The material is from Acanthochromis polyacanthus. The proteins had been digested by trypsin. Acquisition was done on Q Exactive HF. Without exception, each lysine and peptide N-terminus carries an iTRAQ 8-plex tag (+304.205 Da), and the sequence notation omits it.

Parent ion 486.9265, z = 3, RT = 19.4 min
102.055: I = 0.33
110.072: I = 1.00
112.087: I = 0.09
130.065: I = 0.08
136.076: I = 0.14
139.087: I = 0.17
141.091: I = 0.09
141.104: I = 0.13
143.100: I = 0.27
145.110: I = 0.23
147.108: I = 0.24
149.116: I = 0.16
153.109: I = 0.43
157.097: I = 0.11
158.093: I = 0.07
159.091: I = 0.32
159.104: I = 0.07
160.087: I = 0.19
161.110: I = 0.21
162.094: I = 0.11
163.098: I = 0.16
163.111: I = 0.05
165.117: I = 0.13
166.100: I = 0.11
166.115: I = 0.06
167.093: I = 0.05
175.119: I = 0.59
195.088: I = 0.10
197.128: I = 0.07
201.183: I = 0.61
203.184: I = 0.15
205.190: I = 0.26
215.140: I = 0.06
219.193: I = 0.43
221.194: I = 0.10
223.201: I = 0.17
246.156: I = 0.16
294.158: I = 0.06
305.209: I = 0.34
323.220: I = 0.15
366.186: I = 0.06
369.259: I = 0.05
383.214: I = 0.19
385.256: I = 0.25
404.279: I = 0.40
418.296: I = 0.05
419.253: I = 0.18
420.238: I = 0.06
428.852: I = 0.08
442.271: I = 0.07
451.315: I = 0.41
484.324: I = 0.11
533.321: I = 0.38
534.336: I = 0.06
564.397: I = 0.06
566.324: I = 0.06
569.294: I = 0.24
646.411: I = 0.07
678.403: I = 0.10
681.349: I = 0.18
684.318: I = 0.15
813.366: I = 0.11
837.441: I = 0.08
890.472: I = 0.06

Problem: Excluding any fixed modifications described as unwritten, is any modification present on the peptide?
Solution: None.

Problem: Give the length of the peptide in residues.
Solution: 9 residues.

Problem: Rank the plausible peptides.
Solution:
- VELEDWHAR (0.99)

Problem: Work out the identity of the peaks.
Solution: 110.072 is imm H | 175.119 is y(1) | 404.279 is b(1) | 533.321 is b(2) | 305.209 is whole tag | 102.055 is imm E | 159.091 is imm W | 569.294 is y(4) | 383.214 is y(3) | 246.156 is y(2) | 684.318 is y(5) | 813.366 is y(6) | 112.087 is imm R-NH3 | 646.411 is b(3) | 158.093 is y(1)-NH3 | 890.472 is b(5) | 366.186 is y(3)-NH3

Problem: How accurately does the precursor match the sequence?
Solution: With a calculated m/z of 486.9263, the error comes to +0.5 ppm.

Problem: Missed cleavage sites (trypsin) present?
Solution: Count: 0.